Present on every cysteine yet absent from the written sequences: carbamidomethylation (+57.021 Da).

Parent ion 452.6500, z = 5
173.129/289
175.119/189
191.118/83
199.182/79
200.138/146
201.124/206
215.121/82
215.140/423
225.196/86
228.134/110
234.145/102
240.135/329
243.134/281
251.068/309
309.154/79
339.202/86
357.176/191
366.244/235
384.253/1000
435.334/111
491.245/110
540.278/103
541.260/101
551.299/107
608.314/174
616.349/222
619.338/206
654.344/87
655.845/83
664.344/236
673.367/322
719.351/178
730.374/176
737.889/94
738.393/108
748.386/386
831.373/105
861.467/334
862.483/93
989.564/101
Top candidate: QKVDSLLENLEKIEKEQSK at M+1 [80%]; Q[+0.9840]KVDSLLENLEKIEKEQSK [10%]
Identified fragments for the first candidate: 234.145 (y2); 491.245 (y4); 619.338 (y5); 748.386 (y6); 861.467 (y7); 989.564 (y8); 616.349 (y10++); 673.367 (y11++); 737.889 (y12++); 730.374 (y6-H2O); 551.299 (y9-NH3++); 240.135 (b2-NH3); 339.202 (b3-NH3); 540.278 (b5-H2O); 541.260 (b5-NH3); 654.344 (b6-NH3); 357.176 (int(LEN)); 738.393 (y12++ M+1)

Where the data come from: The specimen is from Homo sapiens. Experimental condition: material: colon mucosa biopsy (sigmoid); clinical group: ulcerative colitis (non-inflamed tissue); method: nanoLC C18, Q Exactive Plus, positive DDA, label-free. Protein cleavage by trypsin. Fragmentation type: HCD.